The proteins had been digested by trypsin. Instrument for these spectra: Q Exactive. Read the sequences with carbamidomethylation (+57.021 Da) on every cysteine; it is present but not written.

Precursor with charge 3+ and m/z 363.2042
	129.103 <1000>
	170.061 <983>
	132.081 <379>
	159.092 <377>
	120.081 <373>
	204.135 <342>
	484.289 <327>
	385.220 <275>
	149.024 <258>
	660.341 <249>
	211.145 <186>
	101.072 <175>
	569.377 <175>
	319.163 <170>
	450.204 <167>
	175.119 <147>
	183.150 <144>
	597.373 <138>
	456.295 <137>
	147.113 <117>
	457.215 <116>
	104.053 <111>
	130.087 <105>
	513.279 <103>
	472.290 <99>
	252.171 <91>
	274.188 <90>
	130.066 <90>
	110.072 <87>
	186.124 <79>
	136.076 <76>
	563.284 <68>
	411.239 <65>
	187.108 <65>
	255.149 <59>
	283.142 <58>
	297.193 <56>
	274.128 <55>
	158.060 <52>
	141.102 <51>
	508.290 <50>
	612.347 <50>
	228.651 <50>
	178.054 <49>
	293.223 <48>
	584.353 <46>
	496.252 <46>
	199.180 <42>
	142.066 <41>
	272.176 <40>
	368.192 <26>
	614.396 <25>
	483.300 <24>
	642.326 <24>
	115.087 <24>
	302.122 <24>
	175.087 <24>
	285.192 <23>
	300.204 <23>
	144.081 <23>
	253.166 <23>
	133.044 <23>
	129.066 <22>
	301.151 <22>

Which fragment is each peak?
104.053 = M immonium, 129.103 = y1-H2O, 130.087 = y1-NH3, 147.113 = y1, 159.092 = W immonium, 186.124 = y2-H2O, 187.108 = y2-NH3, 204.135 = y2, 272.176 = a2, 301.151 = y3-H2O, 319.163 = y3, 411.239 = b3-NH3, 450.204 = y4, 457.215 = internal PLMD, 508.290 = b4-NH3, 563.284 = y5, 642.326 = y6-H2O, 660.341 = y6

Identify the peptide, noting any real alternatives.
{"WLKPLMDGK": "very high"}

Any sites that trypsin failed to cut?
Missed cleavages: none.

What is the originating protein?
Acyl-CoA dehydrogenase family member 11 (acd-3, Q1K855), residues 132 to 140.

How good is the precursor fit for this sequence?
m/z calculated: 363.2038. Resulting error: +1.1 ppm.

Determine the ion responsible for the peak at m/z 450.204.
Ion: y4. m/z: 450.204. Corresponds to the last 4 residues (MDGK), charge 1+.